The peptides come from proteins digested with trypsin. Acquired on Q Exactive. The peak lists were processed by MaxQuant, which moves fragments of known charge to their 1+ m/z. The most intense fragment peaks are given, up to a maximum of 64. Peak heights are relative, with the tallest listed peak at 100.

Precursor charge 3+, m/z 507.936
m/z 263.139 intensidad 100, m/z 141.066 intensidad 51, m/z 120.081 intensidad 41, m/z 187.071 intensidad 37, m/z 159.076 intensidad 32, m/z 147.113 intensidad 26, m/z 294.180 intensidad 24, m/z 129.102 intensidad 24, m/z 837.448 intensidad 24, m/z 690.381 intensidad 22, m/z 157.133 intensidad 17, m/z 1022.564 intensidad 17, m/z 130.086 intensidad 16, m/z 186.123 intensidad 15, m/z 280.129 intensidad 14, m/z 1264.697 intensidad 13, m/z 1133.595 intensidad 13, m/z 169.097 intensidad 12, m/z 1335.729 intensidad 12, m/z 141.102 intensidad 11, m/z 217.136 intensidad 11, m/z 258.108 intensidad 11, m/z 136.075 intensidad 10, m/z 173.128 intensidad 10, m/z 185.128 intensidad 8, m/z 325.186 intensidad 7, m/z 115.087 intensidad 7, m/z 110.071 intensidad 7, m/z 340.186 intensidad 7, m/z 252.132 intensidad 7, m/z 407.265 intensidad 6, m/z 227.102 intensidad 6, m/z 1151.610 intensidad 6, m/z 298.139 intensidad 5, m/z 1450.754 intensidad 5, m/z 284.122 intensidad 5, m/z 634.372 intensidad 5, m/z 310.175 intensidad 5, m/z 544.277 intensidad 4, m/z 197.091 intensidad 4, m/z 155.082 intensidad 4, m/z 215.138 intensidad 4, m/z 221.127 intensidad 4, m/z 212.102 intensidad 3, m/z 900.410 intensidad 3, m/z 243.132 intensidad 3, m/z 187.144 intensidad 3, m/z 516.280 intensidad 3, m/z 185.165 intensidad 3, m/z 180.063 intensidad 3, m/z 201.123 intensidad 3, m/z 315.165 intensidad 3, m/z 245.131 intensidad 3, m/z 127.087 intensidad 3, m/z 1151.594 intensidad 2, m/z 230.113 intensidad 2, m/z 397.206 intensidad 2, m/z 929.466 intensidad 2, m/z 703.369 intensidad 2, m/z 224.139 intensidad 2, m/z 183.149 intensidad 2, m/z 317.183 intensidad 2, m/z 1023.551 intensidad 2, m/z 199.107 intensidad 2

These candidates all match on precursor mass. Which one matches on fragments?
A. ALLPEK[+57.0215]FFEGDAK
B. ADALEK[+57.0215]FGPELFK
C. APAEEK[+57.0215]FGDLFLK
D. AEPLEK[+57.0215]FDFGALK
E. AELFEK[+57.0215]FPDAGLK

ADALEK[+57.0215]FGPELFK, candidate B. b and y ions matched in the spectrum: 3 for A, 13 for B, 4 for C, 3 for D and 2 for E.

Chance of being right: 90%
Ion assignments:
y1: 147.113
y2: 294.180
y3: 407.265
y5++: 317.183
y6: 690.381
y7: 837.448
y8: 1022.564
y9: 1151.610
y10: 1264.697
y11: 1335.729
y12: 1450.754
b2: 187.071
b3: 258.108
y1-H2O: 129.102
y1-NH3: 130.086
y9-H2O: 1133.595
a2: 159.076
a3: 230.113
internal GP-CO: 127.087
internal GP: 155.082
internal AL-CO: 157.133
internal AL: 185.128
internal PE-CO: 199.107
internal LE-CO: 215.138
internal PE: 227.102
internal LE: 243.132
internal GPE: 284.122
internal EK[+57.0215]: 315.165
internal PEL: 340.186
internal GPEL: 397.206
F immonium: 120.081